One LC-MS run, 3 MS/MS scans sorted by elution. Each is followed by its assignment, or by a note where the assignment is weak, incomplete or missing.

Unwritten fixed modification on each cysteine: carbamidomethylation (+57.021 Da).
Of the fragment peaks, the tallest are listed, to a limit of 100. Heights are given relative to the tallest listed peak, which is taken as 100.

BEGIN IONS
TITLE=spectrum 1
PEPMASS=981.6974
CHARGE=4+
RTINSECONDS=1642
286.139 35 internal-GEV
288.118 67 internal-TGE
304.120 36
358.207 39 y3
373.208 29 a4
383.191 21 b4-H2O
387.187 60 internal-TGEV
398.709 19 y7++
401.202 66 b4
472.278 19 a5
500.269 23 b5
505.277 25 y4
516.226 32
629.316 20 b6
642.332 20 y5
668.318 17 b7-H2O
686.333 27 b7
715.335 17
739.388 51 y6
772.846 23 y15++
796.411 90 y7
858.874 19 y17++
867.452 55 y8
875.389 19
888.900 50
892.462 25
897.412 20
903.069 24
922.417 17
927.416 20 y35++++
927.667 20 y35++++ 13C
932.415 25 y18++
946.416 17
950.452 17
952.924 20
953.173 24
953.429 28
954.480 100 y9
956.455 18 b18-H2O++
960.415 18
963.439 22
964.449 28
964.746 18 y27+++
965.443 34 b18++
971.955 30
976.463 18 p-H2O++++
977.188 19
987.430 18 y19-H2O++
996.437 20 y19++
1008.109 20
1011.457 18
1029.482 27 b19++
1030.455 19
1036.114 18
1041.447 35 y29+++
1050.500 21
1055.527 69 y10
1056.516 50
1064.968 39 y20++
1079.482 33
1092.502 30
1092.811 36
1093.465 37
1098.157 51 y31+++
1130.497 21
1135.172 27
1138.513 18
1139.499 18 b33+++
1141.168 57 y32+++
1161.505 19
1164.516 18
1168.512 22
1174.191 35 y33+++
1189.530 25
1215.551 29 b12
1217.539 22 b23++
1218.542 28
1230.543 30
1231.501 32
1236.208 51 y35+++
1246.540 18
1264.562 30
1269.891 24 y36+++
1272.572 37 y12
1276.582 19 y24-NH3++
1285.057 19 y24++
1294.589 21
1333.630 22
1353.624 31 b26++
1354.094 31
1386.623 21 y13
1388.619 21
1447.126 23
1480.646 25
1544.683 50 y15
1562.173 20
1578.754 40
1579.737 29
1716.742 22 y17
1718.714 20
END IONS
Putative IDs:
1) ITGEVEGLTEGEHGFHVHQFGDGTNGCTSAGPHFNPK as its M+3 isotope - 95%
PTMs: only the fixed ones; Intensity explained: 57%; Precursor neutral mass: 3922.760 Da (M+3 peak)

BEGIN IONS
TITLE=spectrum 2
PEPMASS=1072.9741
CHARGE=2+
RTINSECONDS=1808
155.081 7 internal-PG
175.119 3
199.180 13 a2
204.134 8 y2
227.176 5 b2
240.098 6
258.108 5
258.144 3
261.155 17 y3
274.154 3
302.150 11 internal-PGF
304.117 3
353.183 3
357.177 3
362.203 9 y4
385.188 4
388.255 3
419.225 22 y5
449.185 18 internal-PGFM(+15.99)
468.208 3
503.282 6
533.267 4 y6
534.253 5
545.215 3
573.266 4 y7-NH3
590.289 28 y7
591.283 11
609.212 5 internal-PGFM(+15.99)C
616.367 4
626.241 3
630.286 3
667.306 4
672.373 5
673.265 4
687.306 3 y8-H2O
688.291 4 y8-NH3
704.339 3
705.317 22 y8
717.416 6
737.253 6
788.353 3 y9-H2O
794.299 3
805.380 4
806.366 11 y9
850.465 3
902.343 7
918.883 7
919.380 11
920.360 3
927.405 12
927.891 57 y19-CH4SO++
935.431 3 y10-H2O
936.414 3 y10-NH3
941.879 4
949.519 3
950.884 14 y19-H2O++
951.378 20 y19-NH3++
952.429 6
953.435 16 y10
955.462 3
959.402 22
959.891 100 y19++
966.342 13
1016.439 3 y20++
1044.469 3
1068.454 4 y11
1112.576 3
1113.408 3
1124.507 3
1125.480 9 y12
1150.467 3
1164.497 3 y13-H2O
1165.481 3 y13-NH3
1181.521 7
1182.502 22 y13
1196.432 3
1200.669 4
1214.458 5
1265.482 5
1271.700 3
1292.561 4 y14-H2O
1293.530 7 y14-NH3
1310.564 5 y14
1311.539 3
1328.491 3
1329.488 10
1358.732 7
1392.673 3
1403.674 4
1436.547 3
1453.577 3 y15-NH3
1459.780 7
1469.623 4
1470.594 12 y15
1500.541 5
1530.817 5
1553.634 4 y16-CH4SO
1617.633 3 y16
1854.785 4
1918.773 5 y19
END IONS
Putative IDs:
1) IIPGFM(+15.99)CQGGDFTN(+0.98)GNGTGGK - 75%
2) IIPGFM(+15.99)CQGGDFTNGN(+0.98)GTGGK - 15%
3) IIP(+15.99)GFMCQGGDFTN(+0.98)GNGTGGK - 10%
Precursor neutral mass: 2143.934 Da

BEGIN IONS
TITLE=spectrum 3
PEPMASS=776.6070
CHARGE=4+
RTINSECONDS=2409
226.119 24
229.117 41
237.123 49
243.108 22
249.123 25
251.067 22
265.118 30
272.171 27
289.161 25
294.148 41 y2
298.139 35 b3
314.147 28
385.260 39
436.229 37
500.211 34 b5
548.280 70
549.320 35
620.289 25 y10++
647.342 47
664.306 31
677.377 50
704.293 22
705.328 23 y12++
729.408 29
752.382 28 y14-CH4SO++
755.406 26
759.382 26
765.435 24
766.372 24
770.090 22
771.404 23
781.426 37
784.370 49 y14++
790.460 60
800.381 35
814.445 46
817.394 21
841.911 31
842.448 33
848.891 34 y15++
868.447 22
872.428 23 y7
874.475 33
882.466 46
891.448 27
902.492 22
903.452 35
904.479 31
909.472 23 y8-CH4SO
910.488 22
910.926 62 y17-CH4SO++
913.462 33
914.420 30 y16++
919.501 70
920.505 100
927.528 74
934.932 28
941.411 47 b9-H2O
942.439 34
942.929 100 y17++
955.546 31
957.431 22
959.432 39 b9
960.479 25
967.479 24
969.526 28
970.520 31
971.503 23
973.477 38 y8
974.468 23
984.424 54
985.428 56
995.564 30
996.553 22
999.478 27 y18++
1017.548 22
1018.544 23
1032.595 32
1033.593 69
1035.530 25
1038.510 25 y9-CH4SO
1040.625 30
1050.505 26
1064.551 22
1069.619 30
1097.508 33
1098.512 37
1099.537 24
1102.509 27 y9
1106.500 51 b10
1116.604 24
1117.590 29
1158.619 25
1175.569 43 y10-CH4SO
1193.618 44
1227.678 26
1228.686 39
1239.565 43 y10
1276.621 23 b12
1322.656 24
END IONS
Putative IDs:
1) APEAMFQPSFLGMESAGIHETTYNSIM(+15.99)K - 99%
PTMs: oxidation on M27; Intensity explained: 25%; Precursor neutral mass: 3102.399 Da

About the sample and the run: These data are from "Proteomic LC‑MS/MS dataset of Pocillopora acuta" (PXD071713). The origin of the sample is Pocillopora acuta. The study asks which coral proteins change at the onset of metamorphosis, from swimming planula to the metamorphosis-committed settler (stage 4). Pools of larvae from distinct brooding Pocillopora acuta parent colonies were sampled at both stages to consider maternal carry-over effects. Protease used: trypsin. Instrument: Q Exactive HF, HCD.